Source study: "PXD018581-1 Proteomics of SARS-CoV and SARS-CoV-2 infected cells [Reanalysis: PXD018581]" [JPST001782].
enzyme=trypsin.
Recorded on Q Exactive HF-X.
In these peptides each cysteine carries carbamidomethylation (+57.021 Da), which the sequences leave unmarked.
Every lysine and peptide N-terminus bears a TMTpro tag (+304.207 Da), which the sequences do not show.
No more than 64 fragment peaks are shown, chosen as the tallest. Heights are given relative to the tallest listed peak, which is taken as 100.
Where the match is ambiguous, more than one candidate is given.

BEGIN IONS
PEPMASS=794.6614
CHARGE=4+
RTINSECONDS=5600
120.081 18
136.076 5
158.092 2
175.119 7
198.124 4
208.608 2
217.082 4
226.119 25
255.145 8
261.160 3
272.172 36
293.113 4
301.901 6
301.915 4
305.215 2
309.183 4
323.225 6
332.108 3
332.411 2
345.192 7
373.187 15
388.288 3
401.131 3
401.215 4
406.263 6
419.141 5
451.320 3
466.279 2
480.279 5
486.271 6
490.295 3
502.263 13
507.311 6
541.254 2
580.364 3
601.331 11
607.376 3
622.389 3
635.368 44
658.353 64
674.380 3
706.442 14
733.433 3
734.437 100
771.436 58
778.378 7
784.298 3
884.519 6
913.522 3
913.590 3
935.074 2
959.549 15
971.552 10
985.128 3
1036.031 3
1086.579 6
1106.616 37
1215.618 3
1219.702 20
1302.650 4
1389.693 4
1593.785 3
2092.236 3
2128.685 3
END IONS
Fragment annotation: y1 +R at 175.119 | y2 +P at 272.172 | y3 +E at 401.215 | y4 +T at 502.263 | y5 +V at 601.331 | y6 +G at 658.353 | y7 +I at 771.436 | y8 +I at 884.519 | y9 +S at 971.552 | y10 +D at 1086.579 | y11 +E at 1215.618 | y12 +S at 1302.650 | y13 +S at 1389.693 | y15 +GF at 1593.785 | b1 +T at 406.263 | b2 +T at 507.311 | b3 +Q at 635.368 | b4 +V at 734.437 | b6 +PQ at 959.549 | b7 +F at 1106.616 | b8 +L at 1219.702 | y1-NH3 at 158.092 | y2-NH3 at 255.145 | a3 at 607.376 | a4 at 706.442 | internal PQ-CO at 198.124 | internal SE at 217.082 | internal PQ at 226.119 | internal FL at 261.160 | internal YE at 293.113 | internal SED at 332.108 | internal PQF at 373.187 | internal SSED at 419.141 | internal PQFL at 486.271 | internal PQFLYE at 778.378 | imm(F) at 120.081 | imm(Y) at 136.076 | tag ion at 305.215
Match: TTQVPQFLYEAGFSSEDSIIGVTEPR
Confidence: secure, 99%
Other candidates: none close
Mods: only the fixed ones | Formula: C136[13C]7H220N32[15N]2O47 | Monoisotopic mass: 3174.6046 Da | Mass error: +3.8 ppm | Intensity explained: 87% | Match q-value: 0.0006 | Measured neutral mass: 3174.616 Da